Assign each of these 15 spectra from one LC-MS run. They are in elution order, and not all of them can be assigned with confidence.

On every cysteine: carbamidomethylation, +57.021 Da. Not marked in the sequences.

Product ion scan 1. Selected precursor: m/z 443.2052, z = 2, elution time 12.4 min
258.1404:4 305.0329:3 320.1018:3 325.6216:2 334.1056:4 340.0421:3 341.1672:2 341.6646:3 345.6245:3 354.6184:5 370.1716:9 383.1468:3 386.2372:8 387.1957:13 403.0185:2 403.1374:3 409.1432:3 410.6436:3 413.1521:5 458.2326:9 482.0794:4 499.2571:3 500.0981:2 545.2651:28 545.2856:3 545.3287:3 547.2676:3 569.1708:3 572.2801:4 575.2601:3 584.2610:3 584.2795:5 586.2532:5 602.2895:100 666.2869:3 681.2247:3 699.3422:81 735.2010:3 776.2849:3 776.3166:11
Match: DAPGSAPDR [0.99]
Assignments:
ion	m/z
y3	387.20
y4	458.23
y5	545.27
y6	602.29
y7	699.34
y3-NH3	370.17
y6-H2O	584.28
y7-H2O(2+)	341.17
y7-NH3(2+)	341.66

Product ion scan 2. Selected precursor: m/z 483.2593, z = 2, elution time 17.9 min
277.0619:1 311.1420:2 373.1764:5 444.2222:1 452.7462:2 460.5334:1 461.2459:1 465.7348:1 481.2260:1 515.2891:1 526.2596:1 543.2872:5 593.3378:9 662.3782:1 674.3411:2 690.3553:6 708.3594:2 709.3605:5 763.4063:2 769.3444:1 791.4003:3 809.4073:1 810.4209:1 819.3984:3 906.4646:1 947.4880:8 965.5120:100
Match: RTDAVFTR [0.99]
Assignments:
ion	m/z
y5	593.34
y6	708.36
y7	809.41
b3	373.18
b4	444.22
b5	543.29
b6	690.36
b7	791.40
b5-NH3	526.26
a5	515.29
a7	763.41
precursor	965.51

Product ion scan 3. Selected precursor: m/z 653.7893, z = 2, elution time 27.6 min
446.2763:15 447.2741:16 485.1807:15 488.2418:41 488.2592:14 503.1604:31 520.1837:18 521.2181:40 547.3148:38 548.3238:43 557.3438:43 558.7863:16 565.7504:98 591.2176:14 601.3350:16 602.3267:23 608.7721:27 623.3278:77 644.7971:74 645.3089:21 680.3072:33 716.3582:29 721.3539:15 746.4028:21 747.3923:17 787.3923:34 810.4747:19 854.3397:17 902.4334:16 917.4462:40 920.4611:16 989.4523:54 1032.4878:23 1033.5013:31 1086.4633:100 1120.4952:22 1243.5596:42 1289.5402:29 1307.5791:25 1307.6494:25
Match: WMSDADLPSRE [0.99]
Assignments:
ion	m/z
y4	488.24
y5	601.34
y6	716.36
y7	787.39
y8	902.43
y9	989.45
y10	1120.50
b4	520.18
b5	591.22
precursor-H2O(2+)	644.80

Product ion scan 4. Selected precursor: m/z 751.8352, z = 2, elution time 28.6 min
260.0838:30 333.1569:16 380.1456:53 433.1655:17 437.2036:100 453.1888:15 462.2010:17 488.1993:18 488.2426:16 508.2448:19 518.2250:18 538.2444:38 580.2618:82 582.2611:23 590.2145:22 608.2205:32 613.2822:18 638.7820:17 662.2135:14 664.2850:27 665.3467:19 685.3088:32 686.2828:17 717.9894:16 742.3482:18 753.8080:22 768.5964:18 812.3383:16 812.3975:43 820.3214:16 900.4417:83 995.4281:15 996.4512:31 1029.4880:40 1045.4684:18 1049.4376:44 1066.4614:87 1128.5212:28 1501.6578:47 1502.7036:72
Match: TYDVTNSVDAPYAS [0.80] or something unlisted [0.20]
Assignments:
ion	m/z
y4	437.20
y5	508.24
b3	380.15
b5	580.26
b9	995.43
b10	1066.46
b10-NH3	1049.44

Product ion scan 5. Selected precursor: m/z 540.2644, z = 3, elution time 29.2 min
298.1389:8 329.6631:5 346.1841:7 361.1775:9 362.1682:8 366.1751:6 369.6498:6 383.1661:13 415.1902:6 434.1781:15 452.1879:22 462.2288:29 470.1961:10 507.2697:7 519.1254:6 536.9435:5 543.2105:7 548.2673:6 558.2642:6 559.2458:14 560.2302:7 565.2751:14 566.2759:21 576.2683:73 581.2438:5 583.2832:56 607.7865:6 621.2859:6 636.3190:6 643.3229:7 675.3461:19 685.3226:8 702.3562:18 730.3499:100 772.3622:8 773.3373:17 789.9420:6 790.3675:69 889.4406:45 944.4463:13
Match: SHASSLFVDVNTDAR [0.99]
Assignments:
ion	m/z
y3	361.18
y4	462.23
y5	576.27
y6	675.35
y7	790.37
y8	889.44
b4	383.17
b5	470.20
b6	583.28
b7	730.35
b9	944.45
y5-H2O	558.26
y5-NH3	559.25
y6-NH3(2+)	329.66
y7-H2O	772.36
y7-NH3	773.34
b5-H2O	452.19
b6-H2O	565.28
b12-NH3(2+)	621.29
a7	702.36
int. FVD	362.17

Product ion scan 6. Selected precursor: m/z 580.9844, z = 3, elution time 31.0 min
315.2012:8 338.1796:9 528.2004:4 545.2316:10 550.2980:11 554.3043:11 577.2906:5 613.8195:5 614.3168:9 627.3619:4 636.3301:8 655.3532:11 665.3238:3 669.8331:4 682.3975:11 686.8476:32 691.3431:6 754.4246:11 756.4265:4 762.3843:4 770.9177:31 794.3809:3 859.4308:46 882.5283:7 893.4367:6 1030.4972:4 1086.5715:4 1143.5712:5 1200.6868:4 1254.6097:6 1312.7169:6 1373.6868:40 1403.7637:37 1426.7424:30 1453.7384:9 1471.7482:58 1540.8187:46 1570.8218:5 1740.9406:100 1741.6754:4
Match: TVHGFLVKPANFDPAK [0.99]
Assignments:
ion	m/z
y3	315.20
y5	577.29
y6	691.34
y7	762.38
y8	859.43
y13	1403.76
y14	1540.82
y14(2+)	770.92
b3	338.18
b6	655.35
b7	754.42
b8	882.53
b13	1426.74
a6	627.36
precursor	1740.94
int. PANFD	545.23

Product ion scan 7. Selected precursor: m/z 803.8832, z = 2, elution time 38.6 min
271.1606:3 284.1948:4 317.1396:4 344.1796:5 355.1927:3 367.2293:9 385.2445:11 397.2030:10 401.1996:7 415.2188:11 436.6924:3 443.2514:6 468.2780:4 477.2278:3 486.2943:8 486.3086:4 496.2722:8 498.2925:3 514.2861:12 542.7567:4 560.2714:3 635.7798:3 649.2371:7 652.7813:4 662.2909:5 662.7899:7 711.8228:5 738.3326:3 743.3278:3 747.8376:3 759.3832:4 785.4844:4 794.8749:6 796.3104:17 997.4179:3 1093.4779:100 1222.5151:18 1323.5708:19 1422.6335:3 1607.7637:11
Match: LAVTEPSLFDDDER [0.90]
Assignments:
ion	m/z
y5	649.24
y6	796.31
y9	1093.48
y10	1222.52
y11	1323.57
y11(2+)	662.29
y12	1422.63
y12(2+)	711.82
b3	284.19
b4	385.24
b5	514.29
y13-H2O(2+)	738.33
b4-H2O	367.23
b5-H2O	496.27
a5	486.29
precursor-H2O(2+)	794.87
int. AVTE	401.20
int. PSLFD	560.27
y11(2+)+i	662.79

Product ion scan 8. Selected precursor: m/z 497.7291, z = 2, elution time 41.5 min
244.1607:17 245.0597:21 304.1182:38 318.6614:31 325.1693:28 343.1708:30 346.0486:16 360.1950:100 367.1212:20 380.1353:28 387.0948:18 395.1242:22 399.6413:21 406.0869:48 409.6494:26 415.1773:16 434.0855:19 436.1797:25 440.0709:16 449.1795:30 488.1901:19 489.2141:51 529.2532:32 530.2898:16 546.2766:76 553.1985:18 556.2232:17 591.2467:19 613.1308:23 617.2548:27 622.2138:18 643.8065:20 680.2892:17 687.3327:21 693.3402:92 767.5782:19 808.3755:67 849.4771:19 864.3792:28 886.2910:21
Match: WDFWGAGR [0.98]
Assignments:
ion	m/z
y4	360.20
y5	546.28
y6	693.34
y7	808.38
b3	449.18
y4-NH3	343.17
y5-NH3	529.25
b4-H2O	617.25
precursor-NH3(2+)	489.21

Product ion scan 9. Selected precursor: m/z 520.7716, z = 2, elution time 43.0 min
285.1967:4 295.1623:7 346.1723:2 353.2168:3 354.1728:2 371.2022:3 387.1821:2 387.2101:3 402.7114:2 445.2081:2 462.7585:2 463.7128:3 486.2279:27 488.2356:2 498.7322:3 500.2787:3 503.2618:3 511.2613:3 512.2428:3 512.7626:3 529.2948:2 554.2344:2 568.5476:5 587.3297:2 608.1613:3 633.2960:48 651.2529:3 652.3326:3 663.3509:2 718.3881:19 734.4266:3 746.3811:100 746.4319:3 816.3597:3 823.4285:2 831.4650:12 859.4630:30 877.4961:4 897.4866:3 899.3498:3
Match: RVDDFILY [0.98]
Assignments:
ion	m/z
y2	295.16
b3	371.20
b4	486.23
b5	633.30
b6	746.38
b7	859.46
y5-H2O	652.33
b3-NH3	354.17
a6	718.39
a7	831.47

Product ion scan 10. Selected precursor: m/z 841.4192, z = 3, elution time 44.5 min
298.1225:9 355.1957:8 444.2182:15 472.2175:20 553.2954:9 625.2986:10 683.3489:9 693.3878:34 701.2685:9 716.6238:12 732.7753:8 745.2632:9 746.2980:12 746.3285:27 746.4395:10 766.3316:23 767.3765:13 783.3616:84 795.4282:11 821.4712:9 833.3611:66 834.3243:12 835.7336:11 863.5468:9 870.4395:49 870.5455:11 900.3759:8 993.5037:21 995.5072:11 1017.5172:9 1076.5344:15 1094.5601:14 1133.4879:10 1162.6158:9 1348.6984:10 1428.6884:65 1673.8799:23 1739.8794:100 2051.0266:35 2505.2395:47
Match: AQSNAPN[+0.9840]VPLTPGVQTISPMPMDR [0.65] or AQ[+0.9840]SNAPNVPLTPGVQTISPMPMDR [0.05] or AQSN[+0.9840]APNVPLTPGVQTISPMPMDR [0.05] or something unlisted [0.25]
Assignments for the leading candidate:
ion	m/z
y6	746.33
y7	833.36
y13	1428.69
y16	1739.88
y16(2+)	870.44
y19	2051.03
b5	472.22
b8	783.36
b10	993.50
b11	1094.56
y19-NH3(2+)	1017.52
b8-NH3	766.33
b11-H2O	1076.53
a5	444.22
precursor-NH3(3+)	835.73
int. TPGV	355.20

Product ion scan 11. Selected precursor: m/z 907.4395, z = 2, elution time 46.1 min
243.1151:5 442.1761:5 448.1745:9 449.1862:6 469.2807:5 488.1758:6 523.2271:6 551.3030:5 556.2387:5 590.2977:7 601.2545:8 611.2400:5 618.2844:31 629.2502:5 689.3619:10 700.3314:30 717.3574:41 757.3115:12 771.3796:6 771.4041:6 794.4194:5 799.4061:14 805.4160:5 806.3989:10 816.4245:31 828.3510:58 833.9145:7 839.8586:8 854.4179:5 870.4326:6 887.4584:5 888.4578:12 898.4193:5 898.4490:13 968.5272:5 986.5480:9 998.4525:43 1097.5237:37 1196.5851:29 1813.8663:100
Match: FNADGLVVAVAQHADTGE [0.98]
Assignments:
ion	m/z
y6	629.25
y7	757.31
y8	828.35
y10	998.45
y11	1097.52
y12	1196.59
b4	448.17
b6	618.28
b7	717.36
b8	816.42
b9	887.46
b10	986.55
b16(2+)	805.42
b17(2+)	833.91
y6-H2O	611.24
b5-NH3	488.18
b6-NH3	601.25
b7-NH3	700.33
b8-NH3	799.41
b9-NH3	870.43
b10-H2O	968.53
a6	590.30
a7	689.36
precursor-H2O(2+)	898.42
precursor	1813.87

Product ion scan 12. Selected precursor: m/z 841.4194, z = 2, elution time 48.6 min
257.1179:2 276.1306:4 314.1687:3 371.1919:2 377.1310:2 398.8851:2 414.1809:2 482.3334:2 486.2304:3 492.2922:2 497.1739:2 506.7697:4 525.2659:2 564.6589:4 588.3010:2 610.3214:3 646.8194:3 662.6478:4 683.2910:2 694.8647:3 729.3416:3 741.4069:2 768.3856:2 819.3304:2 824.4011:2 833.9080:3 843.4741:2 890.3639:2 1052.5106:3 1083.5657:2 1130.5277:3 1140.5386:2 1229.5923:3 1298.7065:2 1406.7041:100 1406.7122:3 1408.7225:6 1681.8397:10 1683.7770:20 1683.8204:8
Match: not identified

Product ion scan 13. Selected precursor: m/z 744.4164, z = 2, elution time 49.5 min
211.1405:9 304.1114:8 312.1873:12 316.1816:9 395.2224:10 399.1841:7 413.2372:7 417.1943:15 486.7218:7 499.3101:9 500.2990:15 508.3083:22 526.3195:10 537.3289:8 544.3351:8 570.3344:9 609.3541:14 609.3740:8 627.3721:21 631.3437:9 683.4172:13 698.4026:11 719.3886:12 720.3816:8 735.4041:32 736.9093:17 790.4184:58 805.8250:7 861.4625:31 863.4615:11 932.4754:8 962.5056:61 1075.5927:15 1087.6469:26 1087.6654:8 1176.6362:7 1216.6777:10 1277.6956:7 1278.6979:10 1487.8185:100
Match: PITTLTAAMTQLAR [0.99]
Assignments:
ion	m/z
y6	719.39
y7	790.42
y8	861.46
y9	962.51
y10	1075.59
y11	1176.64
y12	1277.70
b2	211.14
b3	312.19
b4	413.24
b5	526.32
b6	627.37
b7	698.40
y5-H2O	570.33
b4-H2O	395.22
b5-H2O	508.31
b6-H2O	609.35
precursor-H2O(2+)	735.40
precursor	1487.82
y12+i	1278.70

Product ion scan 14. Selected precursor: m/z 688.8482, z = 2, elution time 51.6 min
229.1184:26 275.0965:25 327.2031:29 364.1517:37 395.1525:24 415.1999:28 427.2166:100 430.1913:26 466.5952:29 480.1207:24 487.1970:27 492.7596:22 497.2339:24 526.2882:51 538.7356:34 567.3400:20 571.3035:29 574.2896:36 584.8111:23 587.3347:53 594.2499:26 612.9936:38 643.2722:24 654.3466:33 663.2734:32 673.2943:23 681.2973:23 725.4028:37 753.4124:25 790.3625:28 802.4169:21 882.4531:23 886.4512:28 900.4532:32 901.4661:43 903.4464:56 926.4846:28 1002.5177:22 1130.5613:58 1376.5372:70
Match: FDTLPSELVAGVE [0.99]
Assignments:
ion	m/z
y6	587.33
y9	900.45
b3	364.15
b5	574.29
b7	790.36
b8	903.45
b9	1002.52
b11	1130.56
y2-H2O	229.12
y9-H2O	882.45
int. VAGV	327.20
int. DTLP	427.22
int. PSELV	526.29

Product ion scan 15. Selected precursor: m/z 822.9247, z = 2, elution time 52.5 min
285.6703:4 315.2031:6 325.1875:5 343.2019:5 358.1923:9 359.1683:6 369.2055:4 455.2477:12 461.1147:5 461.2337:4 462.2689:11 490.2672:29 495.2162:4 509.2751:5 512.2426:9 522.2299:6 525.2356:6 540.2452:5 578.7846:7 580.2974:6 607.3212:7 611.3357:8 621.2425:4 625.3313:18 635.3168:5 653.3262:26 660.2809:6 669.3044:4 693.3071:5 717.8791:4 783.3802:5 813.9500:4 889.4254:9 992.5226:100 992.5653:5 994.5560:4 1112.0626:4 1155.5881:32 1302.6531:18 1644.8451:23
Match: LTGAFYPILCGSAFK [0.90]
Assignments:
ion	m/z
y5	509.28
y6	669.30
y9	992.52
y10	1155.59
y11	1302.65
b4	343.20
b5	490.27
b6	653.33
b4-H2O	325.19
b6-H2O	635.32
a4	315.20
a5	462.27
a6	625.33
precursor	1644.85

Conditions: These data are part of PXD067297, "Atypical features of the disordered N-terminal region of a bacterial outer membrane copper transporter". The analysed material came from Caulobacter vibrioides NA1000. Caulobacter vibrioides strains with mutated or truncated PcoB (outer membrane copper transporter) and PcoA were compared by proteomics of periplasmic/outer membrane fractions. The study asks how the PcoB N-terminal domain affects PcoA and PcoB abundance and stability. The sample: strain: NA1000; medium: PYE. Digested with trypsin. MS/MS acquired on timsTOF Pro.